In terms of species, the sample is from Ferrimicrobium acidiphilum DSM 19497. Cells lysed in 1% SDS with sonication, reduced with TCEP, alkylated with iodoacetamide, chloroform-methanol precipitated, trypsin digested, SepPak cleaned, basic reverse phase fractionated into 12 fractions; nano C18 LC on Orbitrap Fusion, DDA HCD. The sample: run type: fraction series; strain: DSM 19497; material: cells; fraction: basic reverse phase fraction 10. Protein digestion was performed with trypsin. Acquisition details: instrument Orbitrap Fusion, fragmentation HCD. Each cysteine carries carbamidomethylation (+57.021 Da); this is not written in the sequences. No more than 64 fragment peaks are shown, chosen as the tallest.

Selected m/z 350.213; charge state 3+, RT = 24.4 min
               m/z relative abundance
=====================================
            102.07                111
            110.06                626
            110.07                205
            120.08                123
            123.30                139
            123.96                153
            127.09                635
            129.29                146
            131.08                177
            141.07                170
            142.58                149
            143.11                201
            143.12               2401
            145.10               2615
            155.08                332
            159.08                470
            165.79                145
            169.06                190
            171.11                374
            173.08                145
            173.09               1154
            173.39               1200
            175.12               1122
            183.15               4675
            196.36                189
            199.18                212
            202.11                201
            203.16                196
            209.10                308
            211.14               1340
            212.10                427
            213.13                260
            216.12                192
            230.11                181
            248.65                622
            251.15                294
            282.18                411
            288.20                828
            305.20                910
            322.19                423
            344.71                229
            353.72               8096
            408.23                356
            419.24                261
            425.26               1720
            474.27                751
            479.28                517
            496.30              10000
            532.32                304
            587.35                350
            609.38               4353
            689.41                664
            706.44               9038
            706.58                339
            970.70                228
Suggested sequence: ATGLPIAHIR
P(correct): 99%
PTMs: none | Formula: C47H81N15O12 | Matched intensity: 89% | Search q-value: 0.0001 | Protein: Chromosome partition protein Smc (smc1, A0A0D8FW87) | Protein positions: 875-884 | Observed mass: 1047.617 Da | Order not fixed by the main ion series: A1-T2
Peak labels:
ion	m/z
imm(H)	110.07
internal TG-CO	131.08
internal TG-H2O	141.07
internal GL-CO	143.12
a2	145.10
b2-H2O	155.08
internal TG	159.08
internal GL	171.11
b2	173.09
y1	175.12
internal LP-CO	183.15
internal AH	209.10
internal LP	211.14
b3-H2O	212.10
y3++	213.13
b3	230.11
y4++	248.65
internal HI	251.15
internal PIA	282.18
y2	288.20
y5++	305.20
internal IAH	322.19
y6++	353.72
y3-NH3	408.23
internal PIAH	419.24
y3	425.26
y4-NH3	479.28
y4	496.30
internal PIAHI	532.32
y5	609.38
y6-NH3	689.41
y6	706.44